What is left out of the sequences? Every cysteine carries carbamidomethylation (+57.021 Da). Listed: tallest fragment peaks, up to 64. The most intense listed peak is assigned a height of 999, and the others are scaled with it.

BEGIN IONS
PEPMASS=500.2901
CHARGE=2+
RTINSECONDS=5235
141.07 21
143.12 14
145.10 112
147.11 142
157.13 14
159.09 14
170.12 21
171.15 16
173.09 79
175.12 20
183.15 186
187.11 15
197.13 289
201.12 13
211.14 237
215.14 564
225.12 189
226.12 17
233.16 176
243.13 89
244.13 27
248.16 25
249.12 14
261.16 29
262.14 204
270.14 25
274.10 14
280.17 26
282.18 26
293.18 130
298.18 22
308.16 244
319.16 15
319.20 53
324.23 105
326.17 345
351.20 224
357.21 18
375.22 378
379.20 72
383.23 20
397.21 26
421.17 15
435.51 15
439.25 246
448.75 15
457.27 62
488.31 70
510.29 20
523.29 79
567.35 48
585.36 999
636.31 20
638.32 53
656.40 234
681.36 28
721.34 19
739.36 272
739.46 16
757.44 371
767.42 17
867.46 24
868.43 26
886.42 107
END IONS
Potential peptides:
1. ELTAPILDK (99%)
Elemental formula: C45H78N10O15
Protein: Outer membrane protein (AZI86_12275, A0A150WM03)
Location: 113-121
Taxon: Bdellovibrio bacteriovorus
Residues whose order the peaks leave open: E1-L2
Fragment annotation: {"145.10": "internal TA-CO", "147.11": "y(1)", "173.09": "internal TA", "183.15": "internal PI-CO", "211.14": "internal PI", "215.14": "a(2)", "225.12": "b(2)-H2O", "243.13": "b(2)", "244.13": "y(2)-H2O", "262.14": "y(2)", "270.14": "internal TAP", "282.18": "internal API", "293.18": "y(5)++", "324.23": "internal PIL", "326.17": "b(3)-H2O", "357.21": "y(3)-H2O", "375.22": "y(3)", "383.23": "internal LTAP", "397.21": "b(4)-H2O", "439.25": "internal PILD", "488.31": "y(4)", "567.35": "y(5)-H2O", "585.36": "y(5)", "656.40": "y(6)", "757.44": "y(7)"}

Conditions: Conditions of this sample: organism: Bdellovibrio bacteriovorus; material: cells; extract: whole cell extract; method: Q Exactive, HCD, 120 min gradient. Digestion was done with trypsin. The data were collected using HCD fragmentation.